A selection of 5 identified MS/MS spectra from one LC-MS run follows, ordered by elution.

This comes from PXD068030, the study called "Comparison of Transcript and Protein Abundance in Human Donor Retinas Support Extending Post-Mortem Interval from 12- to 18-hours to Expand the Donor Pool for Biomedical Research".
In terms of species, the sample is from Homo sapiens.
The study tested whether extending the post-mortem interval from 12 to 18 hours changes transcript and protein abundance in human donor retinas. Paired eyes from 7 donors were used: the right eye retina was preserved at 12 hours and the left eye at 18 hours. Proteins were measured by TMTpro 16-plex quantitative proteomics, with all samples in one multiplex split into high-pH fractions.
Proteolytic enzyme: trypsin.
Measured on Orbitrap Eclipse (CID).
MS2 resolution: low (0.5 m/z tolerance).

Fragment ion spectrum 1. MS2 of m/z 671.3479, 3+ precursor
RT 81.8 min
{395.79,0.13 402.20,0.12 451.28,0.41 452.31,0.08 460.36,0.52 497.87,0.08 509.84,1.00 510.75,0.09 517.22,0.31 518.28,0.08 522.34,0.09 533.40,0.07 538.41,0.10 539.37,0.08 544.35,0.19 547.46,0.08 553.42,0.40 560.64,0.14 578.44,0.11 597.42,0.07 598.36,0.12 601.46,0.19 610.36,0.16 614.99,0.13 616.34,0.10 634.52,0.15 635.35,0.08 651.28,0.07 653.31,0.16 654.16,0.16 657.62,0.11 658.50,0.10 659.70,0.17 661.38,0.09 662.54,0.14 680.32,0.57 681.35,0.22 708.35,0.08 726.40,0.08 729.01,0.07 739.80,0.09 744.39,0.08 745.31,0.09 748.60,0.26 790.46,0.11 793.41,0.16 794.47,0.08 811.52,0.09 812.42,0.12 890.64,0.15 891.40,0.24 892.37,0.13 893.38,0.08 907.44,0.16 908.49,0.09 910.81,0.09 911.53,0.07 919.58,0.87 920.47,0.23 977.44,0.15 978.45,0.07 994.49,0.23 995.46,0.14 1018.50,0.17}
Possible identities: {"[TMTpro]-DLQEEVSNLYN[Deamidated]NIR": 0.90, "[TMTpro]-DLQEEVSNLYNN[Deamidated]IR": 0.05}
Mass error: +1.8 ppm
Bonds covered: 11 of 13
Organism: Homo sapiens
Order not shown by the fragments: D1-L2, N12-I13
Matched peaks, taking the likeliest candidate:
{395.79,0.13 [?] 402.20,0.12 [y3] 451.28,0.41 [?] 452.31,0.08 [?] 460.36,0.52 [b5^2+] 497.87,0.08 [y8^2+] 509.84,1.00 [b6^2+] 510.75,0.09 [?] 517.22,0.31 [y4] 518.28,0.08 [y4 13C] 522.34,0.09 [?] 533.40,0.07 [b2] 538.41,0.10 [?] 539.37,0.08 [?] 544.35,0.19 [?] 547.46,0.08 [y9^2+] 553.42,0.40 [b7^2+] 560.64,0.14 [?] 578.44,0.11 [?] 597.42,0.07 [?] 598.36,0.12 [?] 601.46,0.19 [b8-H2O^2+] 610.36,0.16 [b8^2+] 614.99,0.13 [?] 616.34,0.10 [?] 634.52,0.15 [?] 635.35,0.08 [?] 651.28,0.07 [?] 653.31,0.16 [?] 654.16,0.16 [?] 657.62,0.11 [?] 658.50,0.10 [?] 659.70,0.17 [?] 661.38,0.09 [b3] 662.54,0.14 [?] 680.32,0.57 [y5] 681.35,0.22 [y5 13C] 708.35,0.08 [?] 726.40,0.08 [?] 729.01,0.07 [?] 739.80,0.09 [?] 744.39,0.08 [?] 745.31,0.09 [?] 748.60,0.26 [b10^2+] 790.46,0.11 [b4] 793.41,0.16 [y6] 794.47,0.08 [y6 13C] 811.52,0.09 [?] 812.42,0.12 [?] 890.64,0.15 [?] 891.40,0.24 [?] 892.37,0.13 [?] 893.38,0.08 [?] 907.44,0.16 [y7] 908.49,0.09 [y7 13C] 910.81,0.09 [?] 911.53,0.07 [?] 919.58,0.87 [b13^2+] 920.47,0.23 [?] 977.44,0.15 [?] 978.45,0.07 [?] 994.49,0.23 [y8] 995.46,0.14 [y8 13C] 1018.50,0.17 [b6]}

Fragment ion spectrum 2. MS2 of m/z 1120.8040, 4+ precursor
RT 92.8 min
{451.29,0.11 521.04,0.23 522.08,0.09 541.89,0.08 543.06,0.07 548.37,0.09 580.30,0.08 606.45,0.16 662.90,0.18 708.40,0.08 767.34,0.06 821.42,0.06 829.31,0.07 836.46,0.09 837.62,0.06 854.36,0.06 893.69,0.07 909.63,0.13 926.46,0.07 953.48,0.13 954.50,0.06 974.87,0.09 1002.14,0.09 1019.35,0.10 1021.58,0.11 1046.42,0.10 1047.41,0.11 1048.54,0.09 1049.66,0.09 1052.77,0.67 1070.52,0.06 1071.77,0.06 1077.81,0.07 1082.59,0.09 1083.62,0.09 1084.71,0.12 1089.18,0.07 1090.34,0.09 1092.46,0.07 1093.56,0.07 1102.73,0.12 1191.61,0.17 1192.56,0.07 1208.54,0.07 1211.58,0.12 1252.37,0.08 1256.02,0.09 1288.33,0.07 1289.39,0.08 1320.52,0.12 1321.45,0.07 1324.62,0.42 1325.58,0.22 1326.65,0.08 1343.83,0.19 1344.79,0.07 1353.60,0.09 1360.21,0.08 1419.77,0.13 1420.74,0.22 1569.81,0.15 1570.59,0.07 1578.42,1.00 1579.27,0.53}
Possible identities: {"[TMTpro]-SFVESVEEIPFADDVEDTYDDK[TMTpro]TEDSSLQEK[TMTpro] picked at isotope +1": 0.99}
Bonds covered: 14 of 30
Organism: Homo sapiens
Order not shown by the fragments: S1-E4, P10-A12, D13-V15, D17-Y19, D20-S27
Matched peaks:
{451.29,0.11 [y1] 521.04,0.23 [?] 522.08,0.09 [?] 541.89,0.08 [?] 543.06,0.07 [?] 548.37,0.09 [?] 580.30,0.08 [y2] 606.45,0.16 [b8^2+] 662.90,0.18 [?] 708.40,0.08 [y3] 767.34,0.06 [b4] 821.42,0.06 [y4] 829.31,0.07 [?] 836.46,0.09 [b5-H2O] 837.62,0.06 [?] 854.36,0.06 [b5] 893.69,0.07 [?] 909.63,0.13 [?] 926.46,0.07 [?] 953.48,0.13 [b6] 954.50,0.06 [b6 13C] 974.87,0.09 [?] 1002.14,0.09 [y12^2+] 1019.35,0.10 [?] 1021.58,0.11 [?] 1046.42,0.10 [?] 1047.41,0.11 [?] 1048.54,0.09 [?] 1049.66,0.09 [b16^2+] 1052.77,0.67 [y22^3+] 1070.52,0.06 [?] 1071.77,0.06 [?] 1077.81,0.07 [?] 1082.59,0.09 [b7] 1083.62,0.09 [?] 1084.71,0.12 [?] 1089.18,0.07 [?] 1090.34,0.09 [y23^3+] 1092.46,0.07 [y7-H2O] 1093.56,0.07 [?] 1102.73,0.12 [?] 1191.61,0.17 [y15^2+] 1192.56,0.07 [?] 1208.54,0.07 [?] 1211.58,0.12 [b8] 1252.37,0.08 [?] 1256.02,0.09 [y16^2+] 1288.33,0.07 [?] 1289.39,0.08 [?] 1320.52,0.12 [?] 1321.45,0.07 [?] 1324.62,0.42 [b9] 1325.58,0.22 [b9 13C] 1326.65,0.08 [?] 1343.83,0.19 [?] 1344.79,0.07 [?] 1353.60,0.09 [?] 1360.21,0.08 [?] 1419.77,0.13 [?] 1420.74,0.22 [y19^2+] 1569.81,0.15 [?] 1570.59,0.07 [?] 1578.42,1.00 [y22^2+] 1579.27,0.53 [?]}

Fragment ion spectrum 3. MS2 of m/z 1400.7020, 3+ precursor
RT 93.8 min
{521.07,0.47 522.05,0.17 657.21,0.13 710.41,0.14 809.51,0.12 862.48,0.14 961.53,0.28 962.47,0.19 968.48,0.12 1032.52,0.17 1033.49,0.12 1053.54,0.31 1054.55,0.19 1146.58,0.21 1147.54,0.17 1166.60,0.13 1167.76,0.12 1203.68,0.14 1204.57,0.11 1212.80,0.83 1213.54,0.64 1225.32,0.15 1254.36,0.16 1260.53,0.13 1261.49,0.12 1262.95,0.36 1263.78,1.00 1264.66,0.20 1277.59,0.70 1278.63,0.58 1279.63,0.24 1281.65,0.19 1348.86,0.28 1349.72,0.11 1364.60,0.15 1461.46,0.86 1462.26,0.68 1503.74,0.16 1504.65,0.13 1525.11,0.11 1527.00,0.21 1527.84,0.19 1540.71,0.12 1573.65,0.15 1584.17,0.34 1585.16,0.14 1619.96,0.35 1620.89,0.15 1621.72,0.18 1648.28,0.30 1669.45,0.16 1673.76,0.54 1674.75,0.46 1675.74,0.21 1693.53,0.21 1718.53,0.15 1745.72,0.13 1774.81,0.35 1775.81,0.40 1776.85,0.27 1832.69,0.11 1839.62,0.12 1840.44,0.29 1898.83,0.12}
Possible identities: {"[TMTpro]-VTEEVVANMPEGLTPDLVQEAC[Carbamidomethyl]ESELN[Deamidated]EVTGTK[TMTpro] picked at isotope +2": 0.85}
Bonds covered: 13 of 32
Organism: Homo sapiens
Order not shown by the fragments: V1-E4, P10-E11, G12-L13, P15-E25, N27-E28, T30-K33
Matched peaks:
{521.07,0.47 [?] 522.05,0.17 [?] 657.21,0.13 [?] 710.41,0.14 [y4] 809.51,0.12 [y5] 862.48,0.14 [b5] 961.53,0.28 [b6] 962.47,0.19 [b6 13C] 968.48,0.12 [?] 1032.52,0.17 [b7] 1033.49,0.12 [b7 13C] 1053.54,0.31 [y7] 1054.55,0.19 [y7 13C] 1146.58,0.21 [b8] 1147.54,0.17 [b8 13C] 1166.60,0.13 [y8] 1167.76,0.12 [y8 13C] 1203.68,0.14 [y19-H2O^2+] 1204.57,0.11 [?] 1212.80,0.83 [y19^2+] 1213.54,0.64 [?] 1225.32,0.15 [?] 1254.36,0.16 [?] 1260.53,0.13 [b9-NH3] 1261.49,0.12 [b9-NH3 13C] 1262.95,0.36 [y20^2+] 1263.78,1.00 [?] 1264.66,0.20 [?] 1277.59,0.70 [b9] 1278.63,0.58 [b9 13C] 1279.63,0.24 [?] 1281.65,0.19 [?] 1348.86,0.28 [?] 1349.72,0.11 [?] 1364.60,0.15 [y10-H2O] 1461.46,0.86 [y24^2+] 1462.26,0.68 [?] 1503.74,0.16 [b11] 1504.65,0.13 [b11 13C] 1525.11,0.11 [?] 1527.00,0.21 [y25^2+] 1527.84,0.19 [?] 1540.71,0.12 [?] 1573.65,0.15 [b26^2+] 1584.17,0.34 [y26^2+] 1585.16,0.14 [?] 1619.96,0.35 [?] 1620.89,0.15 [?] 1621.72,0.18 [b27-H2O^2+] 1648.28,0.30 [?] 1669.45,0.16 [?] 1673.76,0.54 [b13] 1674.75,0.46 [b13 13C] 1675.74,0.21 [?] 1693.53,0.21 [?] 1718.53,0.15 [y29^2+] 1745.72,0.13 [?] 1774.81,0.35 [b14] 1775.81,0.40 [b14 13C] 1776.85,0.27 [?] 1832.69,0.11 [?] 1839.62,0.12 [?] 1840.44,0.29 [?] 1898.83,0.12 [?]}

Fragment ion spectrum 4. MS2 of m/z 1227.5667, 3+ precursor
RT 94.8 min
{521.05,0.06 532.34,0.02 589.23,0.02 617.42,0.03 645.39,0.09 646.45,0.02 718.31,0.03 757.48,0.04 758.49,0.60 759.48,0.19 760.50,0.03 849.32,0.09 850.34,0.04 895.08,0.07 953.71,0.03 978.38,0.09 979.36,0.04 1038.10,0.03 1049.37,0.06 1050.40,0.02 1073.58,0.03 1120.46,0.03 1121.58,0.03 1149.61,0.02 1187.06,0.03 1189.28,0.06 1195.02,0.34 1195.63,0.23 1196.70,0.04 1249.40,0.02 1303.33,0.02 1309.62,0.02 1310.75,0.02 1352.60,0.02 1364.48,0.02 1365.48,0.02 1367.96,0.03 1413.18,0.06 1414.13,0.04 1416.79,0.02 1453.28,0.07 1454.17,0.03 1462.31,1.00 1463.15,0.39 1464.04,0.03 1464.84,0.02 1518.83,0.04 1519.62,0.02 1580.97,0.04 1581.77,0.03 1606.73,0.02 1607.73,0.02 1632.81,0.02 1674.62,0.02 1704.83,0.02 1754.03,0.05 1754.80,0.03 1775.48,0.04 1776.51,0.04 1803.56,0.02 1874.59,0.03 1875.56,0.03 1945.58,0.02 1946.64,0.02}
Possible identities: {"[TMTpro]-LGGLLPPGGEGGPEATVVS[Phospho]DEDEAAEMEDEAVR": 0.90}
Mass error: +0.3 ppm
Bonds covered: 15 of 32
Organism: Homo sapiens
Order not shown by the fragments: L1-G3, P6-E10, P13-E14, T16-V17, S19-E23, D29-R33
Matched peaks:
{521.05,0.06 [?] 532.34,0.02 [b3] 589.23,0.02 [y5] 617.42,0.03 [a4] 645.39,0.09 [b4] 646.45,0.02 [b4 13C] 718.31,0.03 [y6] 757.48,0.04 [?] 758.49,0.60 [b5] 759.48,0.19 [b5 13C] 760.50,0.03 [?] 849.32,0.09 [y7] 850.34,0.04 [y7 13C] 895.08,0.07 [b17-H2O^2+] 953.71,0.03 [b18^2+] 978.38,0.09 [y8] 979.36,0.04 [y8 13C] 1038.10,0.03 [y18^2+] 1049.37,0.06 [y9] 1050.40,0.02 [y9 13C] 1073.58,0.03 [y19^2+] 1120.46,0.03 [y10] 1121.58,0.03 [y10 13C] 1149.61,0.02 [?] 1187.06,0.03 [?] 1189.28,0.06 [?] 1195.02,0.34 [precursor-H3PO4^3+] 1195.63,0.23 [b10] 1196.70,0.04 [b10 13C] 1249.40,0.02 [?] 1303.33,0.02 [b25-H3PO4^2+] 1309.62,0.02 [b12] 1310.75,0.02 [b12 13C] 1352.60,0.02 [?] 1364.48,0.02 [?] 1365.48,0.02 [?] 1367.96,0.03 [?] 1413.18,0.06 [y28-H3PO4^2+] 1414.13,0.04 [?] 1416.79,0.02 [b26^2+] 1453.28,0.07 [?] 1454.17,0.03 [?] 1462.31,1.00 [y28^2+] 1463.15,0.39 [?] 1464.04,0.03 [?] 1464.84,0.02 [?] 1518.83,0.04 [?] 1519.62,0.02 [?] 1580.97,0.04 [?] 1581.77,0.03 [?] 1606.73,0.02 [b15] 1607.73,0.02 [b15 13C] 1632.81,0.02 [?] 1674.62,0.02 [?] 1704.83,0.02 [?] 1754.03,0.05 [?] 1754.80,0.03 [?] 1775.48,0.04 [y15] 1776.51,0.04 [y15 13C] 1803.56,0.02 [?] 1874.59,0.03 [y16] 1875.56,0.03 [y16 13C] 1945.58,0.02 [?] 1946.64,0.02 [?]}

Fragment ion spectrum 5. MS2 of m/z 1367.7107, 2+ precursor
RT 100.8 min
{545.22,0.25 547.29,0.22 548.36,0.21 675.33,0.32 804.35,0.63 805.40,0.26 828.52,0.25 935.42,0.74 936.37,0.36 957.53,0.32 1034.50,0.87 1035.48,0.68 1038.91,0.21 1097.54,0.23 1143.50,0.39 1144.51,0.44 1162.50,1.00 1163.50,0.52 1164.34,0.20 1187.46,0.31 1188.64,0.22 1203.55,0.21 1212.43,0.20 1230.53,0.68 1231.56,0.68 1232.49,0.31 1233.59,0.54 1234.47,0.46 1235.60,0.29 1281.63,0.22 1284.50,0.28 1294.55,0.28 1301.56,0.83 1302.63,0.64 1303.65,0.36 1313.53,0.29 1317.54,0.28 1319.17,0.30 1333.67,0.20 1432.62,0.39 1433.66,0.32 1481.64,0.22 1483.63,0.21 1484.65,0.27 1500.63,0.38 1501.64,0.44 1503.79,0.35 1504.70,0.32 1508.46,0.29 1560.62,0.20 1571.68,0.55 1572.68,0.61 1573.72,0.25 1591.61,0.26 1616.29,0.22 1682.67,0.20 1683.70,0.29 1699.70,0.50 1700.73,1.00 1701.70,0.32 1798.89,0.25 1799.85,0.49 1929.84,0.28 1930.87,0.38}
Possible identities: {"[TMTpro]-ELQEMVQAQAASGEELAVAVAER picked at isotope +1": 0.98}
Bonds covered: 13 of 22
Organism: Homo sapiens
Order not shown by the fragments: E1-L2, Q9-A10, G13-E14, L16-V18, A19-R23
Matched peaks:
{545.22,0.25 [y5] 547.29,0.22 [b2] 548.36,0.21 [?] 675.33,0.32 [b3] 804.35,0.63 [b4] 805.40,0.26 [b4 13C] 828.52,0.25 [y8] 935.42,0.74 [b5] 936.37,0.36 [b5 13C] 957.53,0.32 [y9] 1034.50,0.87 [b6] 1035.48,0.68 [b6 13C] 1038.91,0.21 [?] 1097.54,0.23 [?] 1143.50,0.39 [y11] 1144.51,0.44 [b7-H2O] 1162.50,1.00 [b7] 1163.50,0.52 [b7 13C] 1164.34,0.20 [?] 1187.46,0.31 [?] 1188.64,0.22 [?] 1203.55,0.21 [?] 1212.43,0.20 [y12-H2O] 1230.53,0.68 [y12] 1231.56,0.68 [?] 1232.49,0.31 [?] 1233.59,0.54 [b8] 1234.47,0.46 [b8 13C] 1235.60,0.29 [?] 1281.63,0.22 [?] 1284.50,0.28 [y13-NH3] 1294.55,0.28 [?] 1301.56,0.83 [y13] 1302.63,0.64 [y13 13C] 1303.65,0.36 [?] 1313.53,0.29 [?] 1317.54,0.28 [?] 1319.17,0.30 [?] 1333.67,0.20 [a9] 1432.62,0.39 [b10] 1433.66,0.32 [b10 13C] 1481.64,0.22 [?] 1483.63,0.21 [y15-NH3] 1484.65,0.27 [?] 1500.63,0.38 [y15] 1501.64,0.44 [y15 13C] 1503.79,0.35 [b11] 1504.70,0.32 [b11 13C] 1508.46,0.29 [?] 1560.62,0.20 [?] 1571.68,0.55 [y16] 1572.68,0.61 [b12-H2O] 1573.72,0.25 [?] 1591.61,0.26 [?] 1616.29,0.22 [?] 1682.67,0.20 [y17-NH3] 1683.70,0.29 [?] 1699.70,0.50 [y17] 1700.73,1.00 [?] 1701.70,0.32 [?] 1798.89,0.25 [y18] 1799.85,0.49 [?] 1929.84,0.28 [y19] 1930.87,0.38 [y19 13C]}